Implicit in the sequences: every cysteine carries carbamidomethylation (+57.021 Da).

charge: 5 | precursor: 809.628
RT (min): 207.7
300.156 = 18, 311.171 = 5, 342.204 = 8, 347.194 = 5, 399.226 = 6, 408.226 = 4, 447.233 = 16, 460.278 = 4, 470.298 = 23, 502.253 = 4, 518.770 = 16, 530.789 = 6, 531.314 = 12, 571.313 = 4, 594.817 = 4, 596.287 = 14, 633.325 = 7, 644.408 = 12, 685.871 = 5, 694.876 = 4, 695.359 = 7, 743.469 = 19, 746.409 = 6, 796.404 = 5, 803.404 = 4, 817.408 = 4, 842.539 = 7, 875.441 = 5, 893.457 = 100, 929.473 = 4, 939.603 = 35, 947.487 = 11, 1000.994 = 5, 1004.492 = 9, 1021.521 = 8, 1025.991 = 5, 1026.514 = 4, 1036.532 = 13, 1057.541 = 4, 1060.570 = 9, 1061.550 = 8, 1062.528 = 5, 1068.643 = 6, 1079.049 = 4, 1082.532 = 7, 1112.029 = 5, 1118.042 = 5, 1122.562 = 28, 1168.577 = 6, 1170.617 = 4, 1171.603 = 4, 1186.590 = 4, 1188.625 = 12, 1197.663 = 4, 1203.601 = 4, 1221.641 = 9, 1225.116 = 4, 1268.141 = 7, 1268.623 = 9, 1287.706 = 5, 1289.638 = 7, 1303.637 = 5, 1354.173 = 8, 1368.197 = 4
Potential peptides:
  GLEVTAYSPLGSSDRAWRHPDEPVLLEEPVVLALAEK, good, 90%
Mods: none
Elemental formula: C182H287N47O57
Calculated mass: 4043.1004 Da
Intensity explained: 30%
Cleavages seen: 13 of 36
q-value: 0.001
Protein match: Aldo-keto reductase family 1 member A1 (Akr1a1, Q9JII6)
Measured neutral mass: 4043.104 Da
Stretches of unproven order: G1-E3, T5-A6, Y7-H19, P20-L26, A35-K37
Peak labels: 300.16 (b(3)), 342.20 (internal LEV), 347.19 (y(3)), 399.23 (b(4)), 460.28 (y(4)), 470.30 (y(9)²⁺), 531.31 (y(5)), 571.31 (b(6)), 644.41 (y(6)), 695.36 (b(19)³⁺), 743.47 (y(7)), 803.40 (b(8)-H2O), 842.54 (y(8)), 939.60 (y(9)), 1068.64 (y(10)), 1082.53 (b(20)-NH3²⁺), 1197.66 (y(11))

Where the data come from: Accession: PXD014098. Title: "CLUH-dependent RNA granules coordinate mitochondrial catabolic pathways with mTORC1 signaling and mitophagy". The sample is from Mus musculus. Sample details: material: primary hepatocytes; genotype: liver-specific Cluh knockout. Protease for the digest: trypsin. Acquisition details: instrument Q Exactive, fragmentation HCD.